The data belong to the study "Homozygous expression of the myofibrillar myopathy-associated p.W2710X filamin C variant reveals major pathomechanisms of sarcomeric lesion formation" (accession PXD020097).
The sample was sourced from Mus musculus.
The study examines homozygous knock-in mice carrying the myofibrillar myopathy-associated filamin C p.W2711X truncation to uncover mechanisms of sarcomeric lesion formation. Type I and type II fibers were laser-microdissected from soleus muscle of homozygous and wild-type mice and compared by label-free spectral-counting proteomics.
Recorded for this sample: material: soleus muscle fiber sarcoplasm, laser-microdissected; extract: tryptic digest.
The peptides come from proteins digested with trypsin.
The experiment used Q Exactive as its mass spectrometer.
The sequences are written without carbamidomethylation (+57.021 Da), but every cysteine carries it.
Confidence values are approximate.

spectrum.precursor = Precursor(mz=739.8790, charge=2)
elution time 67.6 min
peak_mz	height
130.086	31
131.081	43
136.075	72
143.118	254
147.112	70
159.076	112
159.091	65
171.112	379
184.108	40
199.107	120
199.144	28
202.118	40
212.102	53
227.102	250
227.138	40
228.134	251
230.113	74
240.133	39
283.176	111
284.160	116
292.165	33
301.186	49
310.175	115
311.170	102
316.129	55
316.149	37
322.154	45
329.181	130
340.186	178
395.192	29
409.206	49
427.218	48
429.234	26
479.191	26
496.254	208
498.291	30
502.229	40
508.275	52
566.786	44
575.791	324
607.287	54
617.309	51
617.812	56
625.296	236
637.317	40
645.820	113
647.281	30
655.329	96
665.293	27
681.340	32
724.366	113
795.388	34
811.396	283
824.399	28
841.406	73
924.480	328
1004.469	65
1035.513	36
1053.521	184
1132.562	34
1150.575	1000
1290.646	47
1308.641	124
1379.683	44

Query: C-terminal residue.
Lysine, written K.

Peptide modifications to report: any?
None.

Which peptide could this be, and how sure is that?
VAGTPELSVEWYK
Confidence in the match: confident

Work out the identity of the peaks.
1150.575	y9
171.112	b2
924.480	y7
575.791	y9++
811.396	y6
143.118	a2
228.134	b3
227.102	int(PE)
625.296	y4
496.254	y3
1053.521	y8
340.186	int(PEL)
329.181	b4
1308.641	y11
199.107	int(TP)
310.175	y2
645.820	y11-H2O++
724.366	y5
159.076	int(GT)
311.170	b4-H2O
655.329	int(PELSVE)
230.113	int(AGT)
136.075	Y immonium
147.112	y1
159.091	W immonium
617.812	y10-H2O++ 13C
316.129	int(EW)
607.287	y4-H2O
212.102	int(AGT-H2O)
617.309	y10-H2O++
301.186	a4
427.218	int(PELS)
1379.683	y12
566.786	y9-H2O++
131.081	int(GT-CO)
502.229	int(SVEW)
316.149	int(SVE)
1035.513	y8-H2O
1132.562	y9-H2O
292.165	y2-H2O
681.340	y12-H2O++
130.086	y1-NH3
429.234	int(ELSV)
479.191	int(EWY)

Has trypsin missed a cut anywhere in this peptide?
Missed sites: 0.

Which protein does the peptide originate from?
Titin (Ttn, A2ASS6), residues 6615 to 6627.

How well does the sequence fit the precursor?
The expected m/z is 739.8799, making the error -1.2 ppm.

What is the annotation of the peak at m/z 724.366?
The signal at m/z 724.366 is annotated y5: the last 5 residues (VEWYK), charge 1+.